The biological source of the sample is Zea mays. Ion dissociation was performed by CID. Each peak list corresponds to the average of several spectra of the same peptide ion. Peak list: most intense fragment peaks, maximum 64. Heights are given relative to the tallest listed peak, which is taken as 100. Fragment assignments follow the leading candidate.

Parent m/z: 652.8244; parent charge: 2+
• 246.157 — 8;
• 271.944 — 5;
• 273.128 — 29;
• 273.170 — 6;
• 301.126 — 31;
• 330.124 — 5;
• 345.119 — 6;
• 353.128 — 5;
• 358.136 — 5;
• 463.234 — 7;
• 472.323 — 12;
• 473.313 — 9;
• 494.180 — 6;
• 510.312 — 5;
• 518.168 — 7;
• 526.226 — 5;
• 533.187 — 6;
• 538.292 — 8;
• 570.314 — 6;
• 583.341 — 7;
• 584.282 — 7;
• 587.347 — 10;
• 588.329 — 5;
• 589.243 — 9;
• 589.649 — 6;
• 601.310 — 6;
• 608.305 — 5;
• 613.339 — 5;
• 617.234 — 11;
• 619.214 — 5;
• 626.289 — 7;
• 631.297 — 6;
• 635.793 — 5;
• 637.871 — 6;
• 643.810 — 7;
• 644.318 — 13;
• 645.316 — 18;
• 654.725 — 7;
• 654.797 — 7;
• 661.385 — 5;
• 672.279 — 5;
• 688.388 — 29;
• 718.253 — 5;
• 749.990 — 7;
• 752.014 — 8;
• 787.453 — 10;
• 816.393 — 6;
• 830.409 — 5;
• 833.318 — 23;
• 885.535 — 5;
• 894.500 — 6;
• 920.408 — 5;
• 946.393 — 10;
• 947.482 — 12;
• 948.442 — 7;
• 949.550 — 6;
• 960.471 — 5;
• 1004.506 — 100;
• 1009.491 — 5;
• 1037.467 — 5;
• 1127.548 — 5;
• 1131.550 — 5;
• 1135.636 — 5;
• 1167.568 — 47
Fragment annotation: 1004.51: y9, 1167.57: y10, 301.13: b2, 688.39: y6, 273.13: a2, 833.32: b7, 644.32: parent-NH3 2+, 472.32: y4, 947.48: y8, 617.23: b5, 946.39: b8, 787.45: y7, 587.35: y5, 589.24: a5, 246.16: y2, 518.17: b4, 584.28: y10 2+, 643.81: parent-H2O 2+, 570.31: y5-NH3, 358.14: b3
Peptide: HYGC(cam)VTDLLAR - 0.99
Modified residues: carbamidomethylation on C4
Calculated mass: 1303.6343 Da
Intensity explained: 59%
Backbone bonds with an ion: 9 of 10